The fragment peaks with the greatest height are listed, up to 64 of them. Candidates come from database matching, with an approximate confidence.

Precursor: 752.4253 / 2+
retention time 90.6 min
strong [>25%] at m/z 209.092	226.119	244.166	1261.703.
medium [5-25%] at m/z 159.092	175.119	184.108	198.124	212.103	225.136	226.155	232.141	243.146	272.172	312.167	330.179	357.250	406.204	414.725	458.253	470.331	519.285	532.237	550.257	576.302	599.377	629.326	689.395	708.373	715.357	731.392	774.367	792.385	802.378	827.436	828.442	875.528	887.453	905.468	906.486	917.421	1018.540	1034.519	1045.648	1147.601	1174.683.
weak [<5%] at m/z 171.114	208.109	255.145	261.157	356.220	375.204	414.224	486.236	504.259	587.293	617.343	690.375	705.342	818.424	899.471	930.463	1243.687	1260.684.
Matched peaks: 244.166 -> y2 +PK | 357.250 -> y3 +L | 470.331 -> y4 +L | 599.377 -> y5 +E | 875.528 -> y7 +YI | 1174.683 -> y10 +EGL | 1261.703 -> y11 +S | 243.146 -> b2 +NK | 330.179 -> b3 +S | 629.326 -> b6 +EGL | 792.385 -> b7 +Y | 905.468 -> b8 +I | 1034.519 -> b9 +E | 1147.601 -> b10 +L | 1260.684 -> b11 +L | 226.155 -> y2-H2O | 1243.687 -> y11-H2O | 225.136 -> b2-H2O | 226.119 -> b2-NH3 | 312.167 -> b3-H2O | 774.367 -> b7-H2O | 887.453 -> b8-H2O | 171.114 -> GL internal | 356.220 -> IEL internal | 519.285 -> LYIE internal
Peptide candidates:
1. NKSEGLYIELLPK	almost certain, 99%
PTMs: none | Error: +1.1 ppm | Share of listed intensity explained: 54% | Observed mass: 1502.836 Da

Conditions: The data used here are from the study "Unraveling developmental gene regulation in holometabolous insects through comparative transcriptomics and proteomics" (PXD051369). Derived from Bombyx mori. Conditions of this sample: material: whole animal; time: egg, freshly laid (white); stage: egg. Protease used: trypsin. Fragment spectra were generated by HCD and measured on Orbitrap Exploris 480.